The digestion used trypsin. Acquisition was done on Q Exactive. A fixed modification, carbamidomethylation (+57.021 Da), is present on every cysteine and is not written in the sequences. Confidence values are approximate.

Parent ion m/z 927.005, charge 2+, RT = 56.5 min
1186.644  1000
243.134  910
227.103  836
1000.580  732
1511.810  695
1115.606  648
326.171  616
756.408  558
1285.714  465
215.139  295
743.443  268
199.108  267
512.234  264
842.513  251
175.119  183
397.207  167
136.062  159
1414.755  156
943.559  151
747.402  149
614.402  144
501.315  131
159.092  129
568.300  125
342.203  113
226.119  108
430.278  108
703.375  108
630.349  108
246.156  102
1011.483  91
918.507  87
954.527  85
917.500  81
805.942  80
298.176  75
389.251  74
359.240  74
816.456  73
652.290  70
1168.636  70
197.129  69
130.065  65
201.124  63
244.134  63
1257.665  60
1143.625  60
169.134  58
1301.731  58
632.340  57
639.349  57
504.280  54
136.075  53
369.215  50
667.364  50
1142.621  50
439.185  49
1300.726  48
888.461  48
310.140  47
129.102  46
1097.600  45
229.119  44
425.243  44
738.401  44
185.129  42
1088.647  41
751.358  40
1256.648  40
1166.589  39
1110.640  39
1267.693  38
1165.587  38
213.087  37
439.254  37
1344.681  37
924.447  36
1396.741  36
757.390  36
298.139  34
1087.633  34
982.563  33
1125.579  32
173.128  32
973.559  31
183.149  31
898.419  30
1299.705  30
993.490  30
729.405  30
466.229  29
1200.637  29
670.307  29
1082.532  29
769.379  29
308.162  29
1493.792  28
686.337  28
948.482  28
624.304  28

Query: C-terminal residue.
R = arginine.

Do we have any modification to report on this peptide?
None.

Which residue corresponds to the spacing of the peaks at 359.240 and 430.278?
Spacing 71.038 -> alanine (A), residue mass 71.037.

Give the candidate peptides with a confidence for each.
LEVPEVADGTVELAAIAR
Reliability: 99%

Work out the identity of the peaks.
y12 = 1186.64 | b2 = 243.13 | PE internal = 227.10 | y10 = 1000.58 | y15 = 1511.81 | y11 = 1115.61 | EVP internal = 326.17 | y15^2 = 756.41 | y13 = 1285.71 | a2 = 215.14 | y7 = 743.44 | PE-CO internal = 199.11 | PEVAD internal = 512.23 | y8 = 842.51 | y1 = 175.12 | PEVA internal = 397.21 | y14 = 1414.76 | y9 = 943.56 | y15-H2O^2 = 747.40 | y6 = 614.40 | y5 = 501.32 | b5 = 568.30 | b3 = 342.20 | y4 = 430.28 | y2 = 246.16 | y16^2 = 805.94 | y3 = 359.24 | y12-H2O = 1168.64 | VP internal = 197.13 | TV internal = 201.12 | VP-CO internal = 169.13 | b6 = 667.36 | y11-H2O = 1097.60 | EV internal = 229.12 | VPEV internal = 425.24 | b7 = 738.40 | LA internal = 185.13 | y13-H2O = 1267.69 | b4 = 439.25 | y14-H2O = 1396.74 | y10-H2O = 982.56 | TV-CO internal = 173.13 | b10-H2O = 993.49 | EVP-H2O internal = 308.16 | y15-H2O = 1493.79